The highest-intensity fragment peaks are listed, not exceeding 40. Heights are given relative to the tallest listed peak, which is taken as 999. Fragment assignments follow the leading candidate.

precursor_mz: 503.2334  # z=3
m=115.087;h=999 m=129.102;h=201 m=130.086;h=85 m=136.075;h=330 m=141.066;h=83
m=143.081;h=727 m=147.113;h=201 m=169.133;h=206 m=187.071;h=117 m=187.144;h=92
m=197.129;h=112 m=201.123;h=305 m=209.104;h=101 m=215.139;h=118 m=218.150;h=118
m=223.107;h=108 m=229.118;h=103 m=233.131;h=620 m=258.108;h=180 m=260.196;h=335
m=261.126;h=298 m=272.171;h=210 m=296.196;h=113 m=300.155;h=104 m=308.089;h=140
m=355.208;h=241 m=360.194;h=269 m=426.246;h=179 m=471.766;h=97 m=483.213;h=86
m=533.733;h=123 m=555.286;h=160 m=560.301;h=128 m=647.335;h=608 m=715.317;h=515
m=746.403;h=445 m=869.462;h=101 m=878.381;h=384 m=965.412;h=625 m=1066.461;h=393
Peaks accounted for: 147.113 [y1] | 218.150 [y2] | 355.208 [y3] | 426.246 [y4] | 555.286 [y5] | 715.317 [y6] | 878.381 [y7] | 965.412 [y8] | 483.213 [y8 2+] | 1066.461 [y9] | 533.733 [y9 2+] | 143.081 [b2] | 129.102 [y1-H2O] | 130.086 [y1-NH3] | 201.123 [y2-NH3] | 115.087 [a2] | 187.071 [internal AD] | 187.144 [internal LT-CO] | 197.129 [internal LT-H2O] | 209.104 [internal AH] | 215.139 [internal LT] | 229.118 [internal DL] | 258.108 [internal AAD] | 300.155 [internal ADL] | 136.075 [imm(Y)]
Best candidate: AAADLTSYC(+57.02)EAHAK
Match confidence: 99%
Mass error: +0.7 ppm; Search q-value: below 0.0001; Protein: Guanine nucleotide-binding protein G(I)/G(S)/G(O) subunit gamma-2 isoform X1 (gng2, A0AC58H0Z9); Location: 33-46; Residues the ladder does not order: A3-L5
Probably co-isolated: M(+15.99)LVSGAGDIK [z=2] - 260.196 [y2] | 261.126 [b2] | 360.194 [b3] | 560.301 [y6] | 647.335 [y7] | 746.403 [y8]

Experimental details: The origin of the sample is Danio rerio. Conditions of this sample: material: whole brain homogenate. Proteins were digested with trypsin. MS instrument: Q Exactive.